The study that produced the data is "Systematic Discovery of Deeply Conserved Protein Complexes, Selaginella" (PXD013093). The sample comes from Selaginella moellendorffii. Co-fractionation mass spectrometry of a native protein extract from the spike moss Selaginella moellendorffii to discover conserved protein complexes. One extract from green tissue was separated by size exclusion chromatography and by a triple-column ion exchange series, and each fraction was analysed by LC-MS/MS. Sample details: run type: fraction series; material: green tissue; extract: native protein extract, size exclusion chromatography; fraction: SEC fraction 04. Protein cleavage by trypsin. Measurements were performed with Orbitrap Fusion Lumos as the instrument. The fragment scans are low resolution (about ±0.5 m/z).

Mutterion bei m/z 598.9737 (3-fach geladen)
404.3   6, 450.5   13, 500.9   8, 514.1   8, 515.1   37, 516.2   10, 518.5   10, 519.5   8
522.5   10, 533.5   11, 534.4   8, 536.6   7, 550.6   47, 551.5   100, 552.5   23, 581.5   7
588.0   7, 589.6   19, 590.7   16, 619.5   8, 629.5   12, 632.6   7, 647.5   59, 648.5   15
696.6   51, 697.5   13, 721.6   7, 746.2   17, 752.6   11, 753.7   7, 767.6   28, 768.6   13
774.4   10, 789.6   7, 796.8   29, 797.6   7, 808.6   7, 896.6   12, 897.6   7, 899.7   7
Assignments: 404.3 [y4]; 533.5 [y5 +E]; 767.6 [y7 +AY]; 896.6 [y8 +E]; 522.5 [y9++ +F]; 589.6 [b6]; 752.6 [b7 +Y]; 899.7 [b8 +F]; 450.5 [b8++]; 515.1 [b9++ +E]; 550.6 [b10++ +A]; 746.2 [b13++ +YEV]; 796.8 [b14++ +T]; 696.6 [y6 or b12++]; 768.6 [y7 isotope]; 897.6 [y8 isotope]
Match: ALHAPVYFEAYEVTGK (secure, 99%)
Modifications: none | Elemental formula: C85H123N19O24 | Calculated monoisotopic mass: 1793.8988 Da | Mass error: +0.2 ppm | Share of listed intensity explained: 46% | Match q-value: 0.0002